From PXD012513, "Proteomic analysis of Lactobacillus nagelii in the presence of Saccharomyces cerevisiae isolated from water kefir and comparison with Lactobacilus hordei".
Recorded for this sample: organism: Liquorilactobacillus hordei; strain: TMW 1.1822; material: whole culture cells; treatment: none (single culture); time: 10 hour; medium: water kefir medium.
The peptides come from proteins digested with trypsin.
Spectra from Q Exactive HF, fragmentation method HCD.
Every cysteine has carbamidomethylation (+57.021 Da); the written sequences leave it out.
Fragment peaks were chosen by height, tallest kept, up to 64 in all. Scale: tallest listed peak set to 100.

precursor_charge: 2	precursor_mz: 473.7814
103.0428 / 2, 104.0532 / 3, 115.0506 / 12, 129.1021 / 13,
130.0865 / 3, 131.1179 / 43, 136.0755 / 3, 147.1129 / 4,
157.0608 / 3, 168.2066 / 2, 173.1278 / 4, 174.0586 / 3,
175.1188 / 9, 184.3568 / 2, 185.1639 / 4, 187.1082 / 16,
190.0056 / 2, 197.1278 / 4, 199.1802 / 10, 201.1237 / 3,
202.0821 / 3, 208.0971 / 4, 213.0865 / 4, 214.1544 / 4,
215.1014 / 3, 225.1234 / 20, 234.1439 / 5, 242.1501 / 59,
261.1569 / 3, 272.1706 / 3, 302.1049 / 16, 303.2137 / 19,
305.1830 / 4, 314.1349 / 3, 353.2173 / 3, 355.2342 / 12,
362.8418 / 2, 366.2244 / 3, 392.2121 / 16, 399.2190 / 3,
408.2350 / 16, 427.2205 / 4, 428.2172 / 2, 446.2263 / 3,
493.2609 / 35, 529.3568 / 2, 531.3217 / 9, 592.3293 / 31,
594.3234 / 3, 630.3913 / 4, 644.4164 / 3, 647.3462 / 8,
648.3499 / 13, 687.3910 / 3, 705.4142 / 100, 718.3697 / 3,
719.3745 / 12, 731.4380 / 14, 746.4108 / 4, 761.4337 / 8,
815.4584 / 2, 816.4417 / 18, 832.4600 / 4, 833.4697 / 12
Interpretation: LQLVTSASK [0.99]
Modifications: none | Mass error: -1.3 ppm | Intensity explained: 56% | Cleavages seen: 8 of 8 | From protein: UDP-N-acetylmuramoyl-L-alanyl-D-glutamate--2,6-diaminopimelate ligase (murE, A0A3S6QQ19) | Observed mass: 945.548 Da | Residues whose order the peaks leave open: none
Identified fragments: 129.1021 (y1-H2O) | 130.0865 (y1-NH3) | 147.1129 (y1) | 173.1278 (int VT-CO) | 201.1237 (int VT) | 214.1544 (a2) | 225.1234 (b2-NH3) | 234.1439 (y2) | 242.1501 (b2) | 305.1830 (y3) | 355.2342 (b3) | 392.2121 (y4) | 408.2350 (y8-H2O(2+)) | 493.2609 (y5) | 592.3293 (y6) | 705.4142 (y7) | 815.4584 (y8-H2O) | 816.4417 (y8-NH3) | 833.4697 (y8)